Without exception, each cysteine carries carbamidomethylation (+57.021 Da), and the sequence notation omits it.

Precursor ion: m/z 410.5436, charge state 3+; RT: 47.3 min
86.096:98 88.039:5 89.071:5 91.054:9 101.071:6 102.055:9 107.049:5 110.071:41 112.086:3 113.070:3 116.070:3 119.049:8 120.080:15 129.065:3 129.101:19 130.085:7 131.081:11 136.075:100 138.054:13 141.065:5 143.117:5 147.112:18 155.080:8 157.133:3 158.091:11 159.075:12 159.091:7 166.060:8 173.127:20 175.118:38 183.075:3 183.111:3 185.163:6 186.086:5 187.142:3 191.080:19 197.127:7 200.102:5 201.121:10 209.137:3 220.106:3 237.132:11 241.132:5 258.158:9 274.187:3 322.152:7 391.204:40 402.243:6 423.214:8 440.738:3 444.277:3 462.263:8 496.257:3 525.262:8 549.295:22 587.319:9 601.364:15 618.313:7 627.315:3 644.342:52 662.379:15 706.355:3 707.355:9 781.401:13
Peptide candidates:
#1 YWVHGGQQVR | 99%
Modifications: none | Chemical formula: C56H80N18O14 | Precursor error: -0.9 ppm | Backbone bonds with an ion: 7 of 9 | Protein's organism: Mus musculus | Measured neutral mass: 1228.609 Da | Residues whose order the peaks leave open: Y1-W2, G6-Q7
Matched peaks:
101.071: imm Q
110.071: imm H
112.086: imm R-NH3
136.075: imm Y
158.091: y1-NH3
159.091: imm W
175.118: y1
186.086: int GQ
209.137: int VH-CO
237.132: int VH
274.187: y2
322.152: b5++
391.204: y7++
402.243: y3
423.214: int WVH
440.738: y8++
525.262: y9-NH3++
587.319: y5
627.315: y6-NH3
644.342: y6
781.401: y7

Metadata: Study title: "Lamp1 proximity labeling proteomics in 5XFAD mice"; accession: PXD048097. Source organism: Mus musculus. Recorded for this sample: treatment: proximity labeling with Lamp1 bait. enzyme=trypsin. Measured on Q Exactive (HCD).